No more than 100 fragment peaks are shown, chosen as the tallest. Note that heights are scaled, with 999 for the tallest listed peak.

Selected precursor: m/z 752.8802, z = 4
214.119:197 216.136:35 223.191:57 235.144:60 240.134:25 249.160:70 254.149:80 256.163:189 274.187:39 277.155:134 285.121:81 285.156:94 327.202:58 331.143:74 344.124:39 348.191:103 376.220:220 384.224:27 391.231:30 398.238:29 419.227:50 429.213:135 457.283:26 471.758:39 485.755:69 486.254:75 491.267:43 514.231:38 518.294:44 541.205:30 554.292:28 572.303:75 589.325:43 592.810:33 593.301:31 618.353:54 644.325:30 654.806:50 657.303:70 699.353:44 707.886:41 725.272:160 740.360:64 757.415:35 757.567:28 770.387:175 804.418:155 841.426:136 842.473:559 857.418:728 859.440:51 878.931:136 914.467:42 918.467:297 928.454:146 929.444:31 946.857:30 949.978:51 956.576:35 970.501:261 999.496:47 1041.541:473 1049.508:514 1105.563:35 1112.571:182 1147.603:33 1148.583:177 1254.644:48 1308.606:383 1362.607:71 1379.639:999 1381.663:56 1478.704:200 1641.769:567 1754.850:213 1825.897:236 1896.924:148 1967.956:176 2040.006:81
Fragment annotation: int(AAA) (214.119) | int(LY-28) (249.160) | b3-18 (254.149) | int(LAA) (256.163) | int(LY) (277.155) | int(AAAA) (285.156) | int(LAAA) (327.202) | int(VAC[+57.0215]) (331.143) | int(DPM) (344.124) | int(ALY) (348.191) | y3 (376.220) | int(AALY) (419.227) | b9^2+ (429.213) | b5 (457.283) | b10^2+ (485.755) | b10^2+ M+1 (486.254) | b6-18 (554.292) | b6 (572.303) | y5 (618.353) | y11^2+ (654.806) | y7 (804.418) | b9 (857.418) | y8 (918.467) | b10 (970.501) | b11 (1041.541) | y9 (1049.508) | b12 (1112.571) | y10 (1148.583) | b14 (1254.644) | y11 (1308.606) | y12-17 (1362.607) | y12 (1379.639) | y13 (1478.704) | y14 (1641.769) | y15 (1754.850) | y16 (1825.897) | y17 (1896.924) | y18 (1967.956)
Possible sequences:
#1 ISAGKDPMGLAAAALYVAC[+57.0215]VMNGENKTQK (confidence 0.99)
Elemental formula: C128H214N36O41S3
Theoretical neutral mass: 3007.4929 Da
Mass error: -0.4 ppm
Explained intensity: 73%
Cleavages seen: 18 of 28
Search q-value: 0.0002
Taxon: Nitrososphaera viennensis

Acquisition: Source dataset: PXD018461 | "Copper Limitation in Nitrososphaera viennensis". Organism: Nitrososphaera viennensis EN76. Conditions of this sample: strain: EN76; material: cells; treatment: copper limitation (TETA chelator); time: 13 days; extract: TRIzol protein extract. The digesting enzyme was trypsin. Instrument | Q Exactive Plus. The peak lists were processed by MaxQuant, which moves fragments of known charge to their 1+ m/z.